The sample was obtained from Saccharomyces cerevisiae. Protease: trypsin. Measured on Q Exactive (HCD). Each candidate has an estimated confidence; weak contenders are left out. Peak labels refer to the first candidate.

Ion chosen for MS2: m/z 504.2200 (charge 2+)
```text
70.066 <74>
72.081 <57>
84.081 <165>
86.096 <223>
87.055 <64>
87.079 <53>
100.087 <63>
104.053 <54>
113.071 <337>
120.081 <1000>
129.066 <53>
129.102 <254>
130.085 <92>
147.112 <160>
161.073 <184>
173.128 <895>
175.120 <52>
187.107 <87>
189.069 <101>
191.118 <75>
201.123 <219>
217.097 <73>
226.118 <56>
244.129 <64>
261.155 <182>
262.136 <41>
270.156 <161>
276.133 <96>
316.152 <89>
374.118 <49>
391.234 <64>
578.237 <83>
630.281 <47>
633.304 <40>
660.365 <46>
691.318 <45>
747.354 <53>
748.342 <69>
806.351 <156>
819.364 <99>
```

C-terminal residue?
Lysine, i.e. K.

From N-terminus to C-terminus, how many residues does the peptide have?
A total of 9 residues.

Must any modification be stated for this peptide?
No modifications to list.

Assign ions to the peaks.
y1: 147.112
y2: 262.136
y5: 633.304
y6: 748.342
y7: 819.364
b2: 189.069
y1-H2O: 129.102
y1-NH3: 130.085
y2-H2O: 244.129
a2: 161.073
K-NH3 immonium: 84.081
L/I immonium: 86.096
M immonium: 104.053

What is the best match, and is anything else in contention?
GMADEEIDK, secure

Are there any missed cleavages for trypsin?
Missed sites: 0.